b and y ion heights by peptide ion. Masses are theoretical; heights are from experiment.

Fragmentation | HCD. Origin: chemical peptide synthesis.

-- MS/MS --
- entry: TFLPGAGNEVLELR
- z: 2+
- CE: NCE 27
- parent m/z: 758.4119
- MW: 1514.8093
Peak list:
- 249.123 <32> = b2
- 288.203 <3> = y2
- 362.207 <6> = b3
- 417.246 <1> = y3
- 530.330 <2> = y4
- 577.812 <100> = y11(2+)
- 629.398 <2> = y5
- 634.354 <19> = y12(2+)
- 758.441 <1> = y6
- 929.505 <4> = y8
- 1000.542 <1> = y9
- 1057.564 <3> = y10
- 1154.616 <25> = y11
- 1267.700 <1> = y12

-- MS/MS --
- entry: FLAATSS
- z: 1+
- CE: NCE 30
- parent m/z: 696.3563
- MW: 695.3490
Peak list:
- 193.082 <13> = y2
- 261.160 <49> = b2
- 294.130 <16> = y3
- 332.197 <100> = b3
- 365.167 <12> = y4
- 403.234 <42> = b4
- 436.204 <19> = y5
- 504.282 <31> = b5
- 549.288 <2> = y6
- 591.314 <10> = b6

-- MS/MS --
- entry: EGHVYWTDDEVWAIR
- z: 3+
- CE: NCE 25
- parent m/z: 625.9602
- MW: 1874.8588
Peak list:
- 175.119 <7> = y1
- 273.163 <11> = y4(2+)
- 288.203 <7> = y2
- 322.698 <5> = y5(2+)
- 324.130 <3> = b3
- 359.240 <27> = y3
- 386.674 <3> = b6(2+)
- 423.199 <11> = b4
- 437.198 <3> = b7(2+)
- 494.712 <3> = b8(2+)
- 545.319 <100> = y4
- 552.225 <10> = b9(2+)
- 586.262 <11> = b5
- 616.746 <13> = b10(2+)
- 644.388 <30> = y5
- 666.281 <1> = b11(2+)
- 759.320 <3> = b12(2+)
- 772.341 <15> = b6
- 873.389 <8> = b7
- 888.457 <13> = y7
- 988.416 <7> = b8
- 1003.484 <14> = y8
- 1103.443 <11> = b9
- 1232.485 <34> = b10
- 1331.554 <11> = b11

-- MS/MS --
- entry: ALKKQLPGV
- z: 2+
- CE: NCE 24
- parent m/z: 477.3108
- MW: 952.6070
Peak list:
- 118.086 <2> = y1
- 175.108 <1> = y2
- 185.128 <17> = b2
- 272.160 <100> = y3
- 313.223 <2> = b3
- 385.245 <70> = y4
- 390.261 <16> = b7(2+)
- 418.771 <16> = b8(2+)
- 441.318 <5> = b4
- 441.792 <21> = y8(2+)
- 513.303 <2> = y5
- 569.377 <10> = b5
- 641.398 <27> = y6
- 682.461 <78> = b6
- 769.493 <41> = y7
- 836.535 <2> = b8

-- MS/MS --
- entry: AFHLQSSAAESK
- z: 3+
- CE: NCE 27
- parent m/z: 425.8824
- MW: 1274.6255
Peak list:
- 147.113 <12> = y1
- 217.616 <7> = y4(2+)
- 219.113 <3> = b2
- 234.145 <77> = y2
- 253.134 <7> = y5(2+)
- 296.650 <4> = y6(2+)
- 299.161 <10> = b5(2+)
- 342.677 <5> = b6(2+)
- 356.172 <41> = b3
- 363.187 <28> = y3
- 386.193 <3> = b7(2+)
- 404.196 <3> = y8(2+)
- 434.225 <98> = y4
- 469.256 <22> = b4
- 505.262 <100> = y5
- 529.267 <9> = y10(2+)
- 592.294 <43> = y6
- 597.314 <22> = b5
- 602.801 <12> = y11(2+)
- 679.326 <38> = y7
- 684.346 <13> = b6
- 771.378 <6> = b7
- 807.384 <5> = y8
- 842.416 <3> = b8
- 920.468 <5> = y9

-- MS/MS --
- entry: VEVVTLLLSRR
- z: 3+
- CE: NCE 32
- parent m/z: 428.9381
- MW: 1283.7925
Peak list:
- 175.119 <14> = y1
- 229.118 <32> = b2
- 322.714 <2> = y5(2+)
- 328.187 <2> = b3
- 379.256 <5> = y6(2+)
- 418.252 <2> = y3
- 429.780 <24> = y7(2+)
- 479.314 <38> = y8(2+)
- 528.848 <100> = y9(2+)
- 531.336 <4> = y4
- 593.369 <63> = y10(2+)
- 644.420 <4> = y5
- 757.504 <3> = y6
- 858.552 <5> = y7

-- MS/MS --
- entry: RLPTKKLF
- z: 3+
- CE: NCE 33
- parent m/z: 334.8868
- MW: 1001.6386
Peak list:
- 166.086 <26> = y1
- 270.192 <100> = b2
- 362.745 <6> = b6(2+)
- 407.265 <10> = y3
- 419.287 <8> = b7(2+)
- 468.293 <7> = b4
- 535.360 <7> = y4
- 596.388 <23> = b5
- 724.483 <2> = b6

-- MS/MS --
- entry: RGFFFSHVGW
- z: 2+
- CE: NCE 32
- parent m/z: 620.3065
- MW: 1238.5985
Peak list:
- 205.097 <24> = y1
- 262.119 <24> = y2
- 361.187 <6> = y3
- 371.687 <3> = b6(2+)
- 440.217 <90> = b7(2+)
- 489.751 <19> = b8(2+)
- 498.246 <4> = y4
- 508.267 <6> = b4
- 518.262 <22> = b9(2+)
- 655.335 <17> = b5
- 742.367 <100> = b6
- 879.415 <53> = y7
- 978.494 <4> = b8
- 1035.516 <4> = b9

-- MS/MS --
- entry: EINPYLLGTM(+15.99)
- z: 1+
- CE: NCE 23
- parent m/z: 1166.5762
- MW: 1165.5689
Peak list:
- 267.101 <1> = y2
- 324.122 <2> = y3
- 357.177 <4> = b3
- 437.206 <21> = y4
- 454.230 <1> = b4
- 550.291 <24> = y5
- 617.293 <14> = b5
- 713.354 <13> = y6
- 730.377 <71> = b6
- 810.407 <68> = y7
- 843.461 <100> = b7
- 900.483 <22> = b8
- 924.450 <21> = y8
- 1001.530 <24> = b9